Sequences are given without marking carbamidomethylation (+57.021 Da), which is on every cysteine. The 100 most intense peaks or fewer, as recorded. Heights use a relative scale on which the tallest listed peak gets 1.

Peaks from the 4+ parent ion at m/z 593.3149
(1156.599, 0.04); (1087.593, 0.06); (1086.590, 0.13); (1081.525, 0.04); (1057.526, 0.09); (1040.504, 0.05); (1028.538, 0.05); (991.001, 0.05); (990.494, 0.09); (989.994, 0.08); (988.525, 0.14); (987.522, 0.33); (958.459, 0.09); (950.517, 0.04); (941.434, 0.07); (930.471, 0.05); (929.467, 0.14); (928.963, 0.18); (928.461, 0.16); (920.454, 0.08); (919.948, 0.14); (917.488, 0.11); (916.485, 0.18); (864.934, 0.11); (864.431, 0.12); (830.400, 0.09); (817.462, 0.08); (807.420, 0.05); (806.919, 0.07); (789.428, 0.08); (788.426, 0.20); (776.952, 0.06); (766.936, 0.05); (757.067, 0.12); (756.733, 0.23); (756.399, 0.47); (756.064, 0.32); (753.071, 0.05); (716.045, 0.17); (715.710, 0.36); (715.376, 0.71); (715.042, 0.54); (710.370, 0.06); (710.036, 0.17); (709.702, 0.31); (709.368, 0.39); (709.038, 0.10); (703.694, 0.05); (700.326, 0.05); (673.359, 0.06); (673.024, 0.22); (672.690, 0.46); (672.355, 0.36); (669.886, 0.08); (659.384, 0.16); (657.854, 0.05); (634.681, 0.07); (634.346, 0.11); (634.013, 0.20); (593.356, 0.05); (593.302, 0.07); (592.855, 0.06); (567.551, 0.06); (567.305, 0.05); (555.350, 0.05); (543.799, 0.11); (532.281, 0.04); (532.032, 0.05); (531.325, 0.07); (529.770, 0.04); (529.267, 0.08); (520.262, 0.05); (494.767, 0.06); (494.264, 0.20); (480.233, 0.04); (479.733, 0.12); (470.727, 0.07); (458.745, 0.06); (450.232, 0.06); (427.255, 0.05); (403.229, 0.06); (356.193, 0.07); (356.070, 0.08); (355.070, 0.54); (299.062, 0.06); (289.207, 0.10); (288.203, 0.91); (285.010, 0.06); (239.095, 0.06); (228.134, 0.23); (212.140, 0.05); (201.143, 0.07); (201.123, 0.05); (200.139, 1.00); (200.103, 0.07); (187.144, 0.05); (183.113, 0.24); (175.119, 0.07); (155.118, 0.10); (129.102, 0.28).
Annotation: 175.119 is y1; 183.113 is int. SL-H2O; 200.103 is int. AQ; 200.139 is a2; 201.123 is int. SL; 201.143 is a2 13C; 228.134 is b2; 288.203 is y2; 289.207 is y2 13C; 356.193 is b3; 403.229 is y3; 450.232 is y7-NH3++; 458.745 is y7++; 494.264 is y8++; 494.767 is y8++ 13C; 520.262 is b9-NH3++; 531.325 is y4; 543.799 is y9++; 567.305 is y14+++; 634.013 is y16+++; 634.346 is y16+++ 13C; 634.681 is y16+++ 13C2; 657.854 is y11++; 659.384 is y5; 672.355 is y17+++; 672.690 is y17+++ 13C; 673.024 is y17+++ 13C2; 673.359 is y17+++ 13C3; 715.042 is y18+++; 715.376 is y18+++ 13C; 715.710 is y18+++ 13C2; 716.045 is y18+++ 13C3; 788.426 is y6; 789.428 is y6 13C; 916.485 is y7; 917.488 is y7 13C; 950.517 is y16++; 987.522 is y8; 988.525 is y8 13C; 1086.590 is y9; 1087.593 is y9 13C
Plausible peptides: {"NLQDSLRTQEVVAQEQKDLR": "99%"}
PTMs: none | Molecular formula: C98H168N32O36 | Matched intensity: 56% | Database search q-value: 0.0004 | Protein: Chain length determinant protein (wzzB, P76372)

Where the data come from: Biological source: Escherichia coli. Sample conditions: run type: fraction series; strain: K12; material: cells; treatment: photo-leucine labelling and in-cell UV crosslinking; dose: 0.75 mM photo-leucine; time: 22 h growth; medium: M9 minimal medium with 0.2% glucose; extract: membrane fraction, crosslinked peptides enriched by SCX and SEC; fraction: SCX20_SEC10. Enzymatic digestion was performed using trypsin. Analysis was carried out on Orbitrap Fusion Lumos.